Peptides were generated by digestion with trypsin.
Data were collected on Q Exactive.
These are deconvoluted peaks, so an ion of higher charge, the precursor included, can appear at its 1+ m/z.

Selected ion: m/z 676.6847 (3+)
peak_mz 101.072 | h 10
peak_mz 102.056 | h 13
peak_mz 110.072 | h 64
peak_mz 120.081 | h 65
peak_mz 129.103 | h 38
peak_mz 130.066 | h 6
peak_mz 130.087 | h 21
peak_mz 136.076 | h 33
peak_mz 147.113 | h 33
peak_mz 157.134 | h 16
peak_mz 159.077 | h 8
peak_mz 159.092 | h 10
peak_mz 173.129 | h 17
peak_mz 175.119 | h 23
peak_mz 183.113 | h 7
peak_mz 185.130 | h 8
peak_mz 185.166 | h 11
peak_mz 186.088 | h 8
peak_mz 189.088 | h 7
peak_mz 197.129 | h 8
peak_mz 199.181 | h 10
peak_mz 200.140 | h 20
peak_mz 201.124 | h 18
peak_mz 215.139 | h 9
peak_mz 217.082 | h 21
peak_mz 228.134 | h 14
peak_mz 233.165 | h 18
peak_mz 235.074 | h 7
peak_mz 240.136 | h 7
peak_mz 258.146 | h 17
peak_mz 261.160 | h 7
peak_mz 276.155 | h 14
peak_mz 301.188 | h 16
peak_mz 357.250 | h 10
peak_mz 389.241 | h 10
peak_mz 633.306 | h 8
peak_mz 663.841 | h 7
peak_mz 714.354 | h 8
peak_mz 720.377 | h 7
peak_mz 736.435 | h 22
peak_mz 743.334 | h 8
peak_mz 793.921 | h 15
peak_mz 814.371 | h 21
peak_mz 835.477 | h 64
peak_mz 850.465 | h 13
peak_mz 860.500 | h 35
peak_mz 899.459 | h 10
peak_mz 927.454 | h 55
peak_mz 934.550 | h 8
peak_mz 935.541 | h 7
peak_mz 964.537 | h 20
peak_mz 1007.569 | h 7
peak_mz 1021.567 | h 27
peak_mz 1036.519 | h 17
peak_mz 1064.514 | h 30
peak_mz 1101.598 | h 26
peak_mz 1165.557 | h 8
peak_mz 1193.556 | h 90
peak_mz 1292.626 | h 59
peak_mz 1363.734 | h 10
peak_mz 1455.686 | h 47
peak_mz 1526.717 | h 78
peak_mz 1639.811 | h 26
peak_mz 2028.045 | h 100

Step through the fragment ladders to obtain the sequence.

A neutral mass of 2027.032 Da follows from the precursor at m/z 676.6847 with charge 3+.

For the y series, read from the C-terminus and start from water plus a proton (19.018):
y1 147.113: +128.095 = K
y2 276.155: +129.042 = E
y3 389.241: +113.086 = L/I
y(n) 964.537: +575.296 = an unassigned stretch
y(n) 1101.598: +137.061 = H
Intact peptide (MH+) less the final y ion: 926.44 = an unassigned stretch

b series, read from the N-terminus, starting from a proton (1.007):
b2 228.134: +227.127 = maybe A + R, or L/I + N, or Q + V; order not shown
b(n) 743.334: +515.200 = an unassigned stretch
b(n) 814.371: +71.037 = A
b(n) 927.454: +113.083 = L/I
b(n) 1064.514: +137.060 = H
b(n) 1193.556: +129.042 = E
b(n) 1292.626: +99.070 = V
b(n) 1455.686: +163.060 = Y
b(n) 1526.717: +71.031 = A
b(n) 1639.811: +113.094 = L/I
From the final b ion to the whole peptide (MH+ minus water): 370.22 = an unassigned stretch

Result: [227.127][515.200]ALHEVYALLEK, incomplete where a mass is shown. L stands for leucine or isoleucine, which have the same mass.

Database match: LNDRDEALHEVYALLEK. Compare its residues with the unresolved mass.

227.127 = LN (calculated 227.127)
515.200 = DRDE (calculated 515.198)
Total: 2027.032 Da calculated, 2027.032 Da from the precursor.

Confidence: confident
Ion assignments: 102.06 [imm(E)], 110.07 [imm(H)], 129.10 [y1-H2O], 130.09 [y1-NH3], 136.08 [imm(Y)], 147.11 [y1], 157.13 [int(AL-CO)], 185.13 [int(AL)], 200.14 [a2], 228.13 [b2], 258.15 [y2-H2O], 276.16 [y2], 389.24 [y3], 743.33 [b6], 814.37 [b7], 899.46 [a8], 927.45 [b8], 964.54 [y8], 1036.52 [a9], 1064.51 [b9], 1101.60 [y9], 1165.56 [a10], 1193.56 [b10], 1292.63 [b11], 1455.69 [b12], 1526.72 [b13], 1639.81 [b14], 2028.05 [precursor]